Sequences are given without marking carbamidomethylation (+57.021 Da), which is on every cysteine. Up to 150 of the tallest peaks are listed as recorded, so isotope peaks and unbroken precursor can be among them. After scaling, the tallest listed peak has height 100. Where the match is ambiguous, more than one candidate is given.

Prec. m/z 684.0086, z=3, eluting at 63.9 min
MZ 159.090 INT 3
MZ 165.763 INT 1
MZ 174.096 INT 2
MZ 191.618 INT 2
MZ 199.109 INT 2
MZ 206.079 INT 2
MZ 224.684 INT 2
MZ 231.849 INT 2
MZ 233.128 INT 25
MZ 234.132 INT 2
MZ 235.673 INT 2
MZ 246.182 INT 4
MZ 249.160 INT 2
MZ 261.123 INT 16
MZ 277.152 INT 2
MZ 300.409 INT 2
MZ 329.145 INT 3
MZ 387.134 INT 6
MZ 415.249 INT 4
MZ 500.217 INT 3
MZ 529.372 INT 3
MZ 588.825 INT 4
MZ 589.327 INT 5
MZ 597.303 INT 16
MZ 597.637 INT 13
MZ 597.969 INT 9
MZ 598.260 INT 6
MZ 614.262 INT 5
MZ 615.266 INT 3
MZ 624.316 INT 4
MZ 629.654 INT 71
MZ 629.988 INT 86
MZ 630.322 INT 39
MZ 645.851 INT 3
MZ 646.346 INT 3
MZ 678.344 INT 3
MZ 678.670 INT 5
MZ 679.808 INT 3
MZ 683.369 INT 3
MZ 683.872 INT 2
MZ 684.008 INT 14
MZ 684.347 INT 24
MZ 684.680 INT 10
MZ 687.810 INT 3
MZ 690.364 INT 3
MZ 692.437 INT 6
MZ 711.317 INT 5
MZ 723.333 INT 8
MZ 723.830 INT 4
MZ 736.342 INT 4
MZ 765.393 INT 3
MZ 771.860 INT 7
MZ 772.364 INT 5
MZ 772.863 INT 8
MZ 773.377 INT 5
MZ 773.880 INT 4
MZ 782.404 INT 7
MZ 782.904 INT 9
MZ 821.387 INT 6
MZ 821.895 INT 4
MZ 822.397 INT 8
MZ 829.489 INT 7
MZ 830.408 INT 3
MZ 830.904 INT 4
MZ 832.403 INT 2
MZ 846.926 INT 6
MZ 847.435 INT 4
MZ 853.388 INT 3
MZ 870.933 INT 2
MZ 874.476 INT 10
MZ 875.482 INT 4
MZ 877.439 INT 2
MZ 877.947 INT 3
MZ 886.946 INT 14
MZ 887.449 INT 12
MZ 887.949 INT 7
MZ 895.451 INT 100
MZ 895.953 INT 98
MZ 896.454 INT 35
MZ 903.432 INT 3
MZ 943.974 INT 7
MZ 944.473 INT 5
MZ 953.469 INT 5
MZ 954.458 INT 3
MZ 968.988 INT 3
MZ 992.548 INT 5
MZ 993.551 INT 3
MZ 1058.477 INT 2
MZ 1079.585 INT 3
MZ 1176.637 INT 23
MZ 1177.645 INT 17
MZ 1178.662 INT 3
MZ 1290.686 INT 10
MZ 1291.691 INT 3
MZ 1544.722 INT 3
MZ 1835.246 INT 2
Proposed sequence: YPPECLNPSYHYLAVVK (0.99)
Modifications: only the fixed ones; Molecular formula: C96H140N22O26S; Monoisotopic mass: 2049.0030 Da; Bonds covered: 13 of 16; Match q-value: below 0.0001; Organism: Ferrimicrobium acidiphilum; Order not shown by the fragments: C5-L6, L13-A14, V16-K17
Peak assignments:
233.128 a(2)
234.132 a(2) isotope
246.182 y(2)
261.123 b(2)
387.134 PEC internal
415.249 y(7)++
500.217 PECL internal
529.372 y(5)
588.825 y(10)++
589.327 y(10)++ isotope
597.303 y(15)+++
597.637 y(15)+++ isotope
597.969 y(15)+++ 2nd isotope
614.262 PECLN internal
615.266 PECLN internal isotope
629.654 y(16)+++
629.988 y(16)+++ isotope
630.322 y(16)+++ 2nd isotope
645.851 y(11)++
678.344 parent-NH3+++
679.808 b(11)++
684.008 parent+++
684.347 parent+++ isotope
684.680 parent+++ 2nd isotope
692.437 y(6)
711.317 PPECLN internal
782.404 y(13)++
782.904 y(13)++ isotope
829.489 y(7)
846.926 y(14)++
847.435 y(14)++ isotope
853.388 b(14)++
886.946 y(15)-NH3++
887.449 y(15)-NH3++ isotope
887.949 y(15)-NH3++ 2nd isotope
895.451 y(15)++
895.953 y(15)++ isotope
896.454 y(15)++ 2nd isotope
943.974 y(16)++
944.473 y(16)++ isotope
992.548 y(8)
993.551 y(8) isotope
1058.477 b(9)
1079.585 y(9)
1176.637 y(10)
1177.645 y(10) isotope
1290.686 y(11)
1291.691 y(11) isotope

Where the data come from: Biological source: Ferrimicrobium acidiphilum DSM 19497. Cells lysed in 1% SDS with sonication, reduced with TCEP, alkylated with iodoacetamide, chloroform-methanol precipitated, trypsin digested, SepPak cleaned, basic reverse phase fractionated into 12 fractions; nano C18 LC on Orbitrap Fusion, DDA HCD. Sample details: strain: DSM 19497; material: cells. The proteins were cleaved with trypsin. The mass spectrometer used was Orbitrap Fusion, with HCD as the fragmentation method.